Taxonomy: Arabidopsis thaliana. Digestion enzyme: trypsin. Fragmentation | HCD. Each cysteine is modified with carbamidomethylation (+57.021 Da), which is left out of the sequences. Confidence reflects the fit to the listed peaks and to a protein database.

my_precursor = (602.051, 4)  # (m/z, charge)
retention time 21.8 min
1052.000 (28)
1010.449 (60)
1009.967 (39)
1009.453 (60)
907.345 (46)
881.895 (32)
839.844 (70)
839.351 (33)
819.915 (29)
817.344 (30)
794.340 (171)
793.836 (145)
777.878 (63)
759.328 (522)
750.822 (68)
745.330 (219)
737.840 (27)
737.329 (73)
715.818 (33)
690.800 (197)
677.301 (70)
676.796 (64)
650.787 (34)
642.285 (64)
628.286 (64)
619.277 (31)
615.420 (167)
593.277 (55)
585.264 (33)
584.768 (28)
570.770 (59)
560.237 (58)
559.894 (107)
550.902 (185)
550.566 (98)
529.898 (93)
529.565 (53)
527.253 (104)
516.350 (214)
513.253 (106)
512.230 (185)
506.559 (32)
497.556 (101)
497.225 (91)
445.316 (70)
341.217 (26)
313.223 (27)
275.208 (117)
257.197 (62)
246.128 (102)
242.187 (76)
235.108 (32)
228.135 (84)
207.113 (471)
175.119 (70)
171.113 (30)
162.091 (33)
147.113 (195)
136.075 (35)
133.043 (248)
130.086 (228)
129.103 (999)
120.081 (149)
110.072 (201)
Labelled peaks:
  147.11 y1 +K
  275.21 y2 +K
  445.32 y4 +GL
  516.35 y5 +A
  615.42 y6 +V
  235.11 b2 +SF
  907.35 b8
  690.80 b12 2+
  759.33 b13 2+ +H
  506.56 b13 3+
  839.35 b14 2+ +C
  559.89 b14 3+
  1009.45 b18 2+
  129.10 y1-H2O
  130.09 y1-NH3
  257.20 y2-H2O
  750.82 b13-NH3 2+
  207.11 a2
  171.11 internal-VA
  228.14 internal-VAG
  242.19 internal-LK
  341.22 internal-LVAG
  110.07 imm. H
  120.08 imm. F
  133.04 imm. C(cam)
  136.08 imm. Y
Candidates, best first:
1. SFDDGNRDRPYGHCLVAGLKK | high, 99%
Mods: only the fixed ones
Elemental formula: C103H161N33O32S
Explained intensity: 61%
Neutral mass: 2404.175 Da
Stretches of unproven order: S1-F2, D3-D8, R9-G12